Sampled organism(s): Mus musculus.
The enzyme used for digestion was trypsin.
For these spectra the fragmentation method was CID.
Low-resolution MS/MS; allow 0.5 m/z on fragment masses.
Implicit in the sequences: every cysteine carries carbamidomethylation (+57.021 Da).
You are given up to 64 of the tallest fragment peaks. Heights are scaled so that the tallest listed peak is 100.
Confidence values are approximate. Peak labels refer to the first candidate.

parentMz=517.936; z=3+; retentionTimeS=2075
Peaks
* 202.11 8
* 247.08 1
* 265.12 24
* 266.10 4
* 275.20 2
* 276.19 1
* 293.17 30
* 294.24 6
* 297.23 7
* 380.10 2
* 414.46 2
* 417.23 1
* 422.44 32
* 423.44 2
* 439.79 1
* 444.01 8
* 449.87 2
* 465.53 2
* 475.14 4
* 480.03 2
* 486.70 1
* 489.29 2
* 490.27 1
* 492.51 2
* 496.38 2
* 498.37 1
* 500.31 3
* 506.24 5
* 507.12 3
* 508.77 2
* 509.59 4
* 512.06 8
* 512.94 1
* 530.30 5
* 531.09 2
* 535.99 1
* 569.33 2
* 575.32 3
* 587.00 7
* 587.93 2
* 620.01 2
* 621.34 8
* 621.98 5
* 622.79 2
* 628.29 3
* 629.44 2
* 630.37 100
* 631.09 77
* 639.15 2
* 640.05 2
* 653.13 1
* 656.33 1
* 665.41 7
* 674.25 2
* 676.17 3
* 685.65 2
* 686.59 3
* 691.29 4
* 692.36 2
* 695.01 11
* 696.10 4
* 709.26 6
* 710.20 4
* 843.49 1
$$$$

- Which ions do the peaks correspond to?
  265.12 a2; 293.17 b2; 297.23 y3; 380.10 b3; 422.44 y8 2+; 480.03 y9 2+; 530.30 y10 2+; 587.00 y11 2+; 621.34 y12-H2O 2+; 630.37 y12 2+; 695.01 y13 2+; 709.26 b6

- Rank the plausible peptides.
  YESLTDPSK(+6.02)LDSGK(+6.02) (prob. 0.99)

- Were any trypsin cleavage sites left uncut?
  None.

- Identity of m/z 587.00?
  m/z 587.00 is identified as y11 2+, representing the last 11 residues (LTDPSKLDSGK), charge 2+.

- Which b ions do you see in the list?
  b2, b3 and b6.

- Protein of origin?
  Heat shock protein HSP 90-alpha (Hsp90aa1, P07901), residues 61 to 74; the same sequence is also encoded elsewhere (other genes: 1).